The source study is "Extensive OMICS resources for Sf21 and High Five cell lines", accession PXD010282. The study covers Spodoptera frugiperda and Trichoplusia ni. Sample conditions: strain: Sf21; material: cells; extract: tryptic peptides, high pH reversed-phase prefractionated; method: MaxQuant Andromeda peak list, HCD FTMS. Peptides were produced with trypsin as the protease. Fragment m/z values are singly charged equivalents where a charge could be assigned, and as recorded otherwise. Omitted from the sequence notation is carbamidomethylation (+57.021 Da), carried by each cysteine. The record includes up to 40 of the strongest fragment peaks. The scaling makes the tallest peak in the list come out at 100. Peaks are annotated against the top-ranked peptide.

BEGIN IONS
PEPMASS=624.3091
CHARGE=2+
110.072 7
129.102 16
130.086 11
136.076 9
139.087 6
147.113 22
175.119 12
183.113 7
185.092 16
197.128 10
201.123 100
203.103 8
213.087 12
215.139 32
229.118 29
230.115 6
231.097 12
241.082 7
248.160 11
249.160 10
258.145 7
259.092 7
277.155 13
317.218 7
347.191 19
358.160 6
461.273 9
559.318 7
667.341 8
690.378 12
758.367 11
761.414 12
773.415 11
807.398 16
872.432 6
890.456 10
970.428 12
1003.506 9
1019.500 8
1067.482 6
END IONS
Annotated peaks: 147.113: y1 +K | 248.160: y2 +T | 461.273: y4 +NV | 690.378: y6 +TQ | 761.414: y7 +A | 890.456: y8 +E | 1019.500: y9 +E | 229.118: b2 +DL | 358.160: b3 +E | 129.102: y1-H2O | 130.086: y1-NH3 | 201.123: a2 | 230.115: int(TQ) | 231.097: int(EE-CO) | 241.082: int(EE-H2O) | 259.092: int(EE)
Possible peptides:
1. DLEEATQNVTK (confidence 99%)
Elemental formula: C51H86N14O22
Calculated mass: 1246.6041 Da
Error: -0.4 ppm
Explained intensity: 52%
Bond coverage: 7 of 10
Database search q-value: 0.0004
Protein match: Probable prefoldin subunit 6 (LOC118269673, A0A2H1VTU6)
Neutral mass: 1246.604 Da
Order taken from the database: D1-L2, T6-Q7, N8-V9